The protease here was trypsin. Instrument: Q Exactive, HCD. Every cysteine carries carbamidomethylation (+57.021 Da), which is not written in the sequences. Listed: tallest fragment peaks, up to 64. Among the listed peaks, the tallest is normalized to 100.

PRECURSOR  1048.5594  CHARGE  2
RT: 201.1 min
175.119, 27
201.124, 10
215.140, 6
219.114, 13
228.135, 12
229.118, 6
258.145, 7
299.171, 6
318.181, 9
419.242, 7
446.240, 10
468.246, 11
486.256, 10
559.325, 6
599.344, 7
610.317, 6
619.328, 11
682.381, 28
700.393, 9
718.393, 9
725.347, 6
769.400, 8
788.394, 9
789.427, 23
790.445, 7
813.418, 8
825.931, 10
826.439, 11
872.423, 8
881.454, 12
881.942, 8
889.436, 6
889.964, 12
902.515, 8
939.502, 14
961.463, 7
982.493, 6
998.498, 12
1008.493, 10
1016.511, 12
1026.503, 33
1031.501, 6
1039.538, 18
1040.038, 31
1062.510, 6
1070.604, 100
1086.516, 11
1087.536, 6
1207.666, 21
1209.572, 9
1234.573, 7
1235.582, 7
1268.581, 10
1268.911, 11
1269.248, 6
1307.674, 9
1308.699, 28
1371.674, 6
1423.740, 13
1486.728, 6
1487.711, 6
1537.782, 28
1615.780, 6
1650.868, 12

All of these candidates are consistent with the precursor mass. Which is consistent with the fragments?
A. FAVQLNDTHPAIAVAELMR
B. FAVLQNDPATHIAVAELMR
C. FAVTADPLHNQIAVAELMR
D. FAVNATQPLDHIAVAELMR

Choice A, FAVQLNDTHPAIAVAELMR. Matched b and y ions: 24 for A, 17 for B, 11 for C and 11 for D.

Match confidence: 0.99
Assigned peaks:
m/z 175.119: y1
m/z 219.114: b2
m/z 228.135: internal VQ
m/z 299.171: internal AVQ
m/z 318.181: b3
m/z 419.242: y3
m/z 446.240: b4
m/z 559.325: b5
m/z 619.328: y5
m/z 718.393: y6
m/z 769.400: y14^2
m/z 788.394: b7
m/z 789.427: y7
m/z 825.931: y15^2
m/z 826.439: y15^2 isotope
m/z 872.423: b8-NH3
m/z 881.454: y16-NH3^2
m/z 889.436: b8
m/z 889.964: y16^2
m/z 902.515: y8
m/z 939.502: y17^2
m/z 1008.493: b9-H2O
m/z 1026.503: b9
m/z 1039.538: p-H2O^2
m/z 1040.038: p-NH3^2
m/z 1070.604: y10
m/z 1207.666: y11
m/z 1307.674: b12
m/z 1308.699: y12
m/z 1423.740: y13
m/z 1537.782: y14
m/z 1650.868: y15